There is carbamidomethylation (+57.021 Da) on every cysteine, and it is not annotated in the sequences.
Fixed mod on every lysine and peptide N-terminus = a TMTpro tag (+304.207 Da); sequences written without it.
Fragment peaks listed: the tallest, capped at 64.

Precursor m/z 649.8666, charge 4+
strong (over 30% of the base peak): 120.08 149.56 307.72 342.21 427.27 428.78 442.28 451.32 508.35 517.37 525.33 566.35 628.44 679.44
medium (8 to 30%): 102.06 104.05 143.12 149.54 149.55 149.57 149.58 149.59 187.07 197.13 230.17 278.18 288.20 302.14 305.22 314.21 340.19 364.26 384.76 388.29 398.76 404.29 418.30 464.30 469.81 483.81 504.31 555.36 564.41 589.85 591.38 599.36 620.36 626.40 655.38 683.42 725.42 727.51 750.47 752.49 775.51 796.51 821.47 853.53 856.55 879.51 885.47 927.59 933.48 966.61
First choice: VLPLEALVTDAGEVTEM(ox)GK (secure, 99%)
Modifications: oxidation on M17 | Calculated mass: 2595.4327 Da | Precursor error: +1.8 ppm | Bonds covered: 9 of 18 | Observed mass: 2595.437 Da
Peak identities:
451.32: y1
508.35: y2
655.38: y3
885.47: y5
404.29: b1
517.37: b2
727.51: b4
856.55: b5
927.59: b6
591.38: y3-CH4SO
821.47: y5-CH4SO
340.19: internal PLE
102.06: immonium E
104.05: immonium M
305.22: cleaved tag
Looks chimeric with: HLAGLGLTEAIDK (3+, m/z 649.39): b2 555.36, y2 566.35, b3 626.40, y3 679.44, b4 683.42, y4 750.47, b5 796.51, b6 853.53, y5 879.51, b7 966.61

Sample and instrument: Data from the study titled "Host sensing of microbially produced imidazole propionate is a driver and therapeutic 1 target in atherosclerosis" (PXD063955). The sample comes from Mus musculus. Proteolysis was carried out with trypsin. Instrument used: Orbitrap Fusion. Fragmentation used: HCD.